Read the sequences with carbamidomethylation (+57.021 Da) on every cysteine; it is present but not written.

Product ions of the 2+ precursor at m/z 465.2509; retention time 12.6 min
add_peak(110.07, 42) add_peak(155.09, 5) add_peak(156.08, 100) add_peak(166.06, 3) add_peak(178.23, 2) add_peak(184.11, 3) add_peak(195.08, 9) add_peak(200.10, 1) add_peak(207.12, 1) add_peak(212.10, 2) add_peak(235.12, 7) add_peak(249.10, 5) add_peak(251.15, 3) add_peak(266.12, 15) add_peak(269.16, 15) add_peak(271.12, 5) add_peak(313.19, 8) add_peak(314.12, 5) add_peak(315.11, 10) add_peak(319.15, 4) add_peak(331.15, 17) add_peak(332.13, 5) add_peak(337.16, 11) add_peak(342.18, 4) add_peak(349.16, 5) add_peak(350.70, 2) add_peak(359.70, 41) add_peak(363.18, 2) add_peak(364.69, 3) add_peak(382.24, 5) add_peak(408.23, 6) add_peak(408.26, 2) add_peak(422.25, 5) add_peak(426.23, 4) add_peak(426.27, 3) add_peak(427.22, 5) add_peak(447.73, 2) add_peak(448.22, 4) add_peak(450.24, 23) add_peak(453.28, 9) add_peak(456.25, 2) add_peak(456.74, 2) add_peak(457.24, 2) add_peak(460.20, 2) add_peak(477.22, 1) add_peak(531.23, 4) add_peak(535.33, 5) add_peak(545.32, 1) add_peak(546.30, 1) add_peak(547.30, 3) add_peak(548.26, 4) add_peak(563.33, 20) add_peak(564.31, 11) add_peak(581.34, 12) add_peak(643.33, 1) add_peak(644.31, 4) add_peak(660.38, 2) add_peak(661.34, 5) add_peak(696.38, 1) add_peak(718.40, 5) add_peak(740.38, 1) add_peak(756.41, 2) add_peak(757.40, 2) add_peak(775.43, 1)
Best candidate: NPHQALLH 0.99
Elemental formula: C41H64N14O11 | Protein: Receptor tyrosine-protein kinase erbB-2 (ERBB2, P04626) | Protein's organism: Homo sapiens | Specificity: one end was not made by the enzyme
Assignments:
- 156.08: y1
- 110.07: imm H
- 359.70: y6++
- 450.24: int(HQAL)
- 331.15: b3-H2O
- 269.16: y2
- 266.12: int(HQ)
- 581.34: y5
- 337.16: int(HQA)
- 564.31: y5-NH3
- 453.28: y4
- 195.08: b2-NH3
- 313.19: int(QAL)
- 235.12: int(PH)
- 408.23: y7++
- 718.40: y6
- 661.34: b6
- 332.13: b3-NH3
- 349.16: b3
- 382.24: y3
- 531.23: b5-NH3
- 644.31: b6-NH3
- 548.26: b5
- 251.15: y2-H2O
- 184.11: a2
- 547.30: int(PHQAL)
- 426.27: int(QALL)
- 660.38: int(PHQALL)
- 363.18: int(PHQ)
- 460.20: b4-NH3
- 757.40: b7-NH3
- 756.41: b7-H2O
- 456.25: precursor-H2O++
- 212.10: b2
- 200.10: int(QA)
- 643.33: b6-H2O
- 207.12: int(PH-CO)
- 477.22: b4

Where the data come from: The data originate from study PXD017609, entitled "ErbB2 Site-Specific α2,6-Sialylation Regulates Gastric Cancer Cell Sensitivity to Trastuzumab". The sample originates from Homo sapiens. Digested with trypsin. Acquisition details: instrument Orbitrap Fusion, fragmentation HCD.